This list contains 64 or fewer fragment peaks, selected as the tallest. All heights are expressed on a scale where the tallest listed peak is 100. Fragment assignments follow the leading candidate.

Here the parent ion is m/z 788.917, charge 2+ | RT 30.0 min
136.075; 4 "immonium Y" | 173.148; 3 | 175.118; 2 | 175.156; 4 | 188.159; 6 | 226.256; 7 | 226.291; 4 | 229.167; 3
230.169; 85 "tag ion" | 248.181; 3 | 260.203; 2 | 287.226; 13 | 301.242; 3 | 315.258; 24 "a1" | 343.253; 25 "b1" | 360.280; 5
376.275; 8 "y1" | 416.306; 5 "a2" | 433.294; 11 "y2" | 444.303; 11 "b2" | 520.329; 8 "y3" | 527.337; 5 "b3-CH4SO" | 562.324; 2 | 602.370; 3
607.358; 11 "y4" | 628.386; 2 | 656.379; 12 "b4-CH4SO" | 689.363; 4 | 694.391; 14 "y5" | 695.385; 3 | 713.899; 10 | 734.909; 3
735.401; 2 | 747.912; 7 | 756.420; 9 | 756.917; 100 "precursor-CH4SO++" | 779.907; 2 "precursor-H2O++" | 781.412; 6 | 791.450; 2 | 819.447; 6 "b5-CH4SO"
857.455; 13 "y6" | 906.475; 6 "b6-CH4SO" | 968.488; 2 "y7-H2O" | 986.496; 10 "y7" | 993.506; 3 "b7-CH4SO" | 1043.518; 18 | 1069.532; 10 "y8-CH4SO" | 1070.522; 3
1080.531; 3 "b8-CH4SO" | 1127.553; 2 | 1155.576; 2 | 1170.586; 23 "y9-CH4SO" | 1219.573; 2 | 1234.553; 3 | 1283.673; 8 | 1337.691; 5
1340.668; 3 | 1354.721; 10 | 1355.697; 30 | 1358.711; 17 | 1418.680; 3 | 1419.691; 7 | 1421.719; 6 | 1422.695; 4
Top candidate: (+229.16)-ITM(+15.99)EYSSSGK(+229.16) 99%
PTMs: a TMT 6/10/11-plex tag on the N-terminus, oxidation on M3 and a TMT 6/10/11-plex tag on K10; Explained intensity: 63%; Cleavages seen: 9 of 9; Protein: G-rich sequence factor 1 (GRSF1, Q12849); Position in protein: 429-438; Taxon: Homo sapiens; Neutral mass: 1575.819 Da; Order not shown by the fragments: none

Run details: In terms of species, the sample is from Homo sapiens. Experimental condition: strain: SaOS-2; material: osteosarcoma cells; tmt mix: MST4 overexpression and empty vector control, three replicates each. Digestion was done with trypsin. These are HCD spectra acquired on Orbitrap Fusion.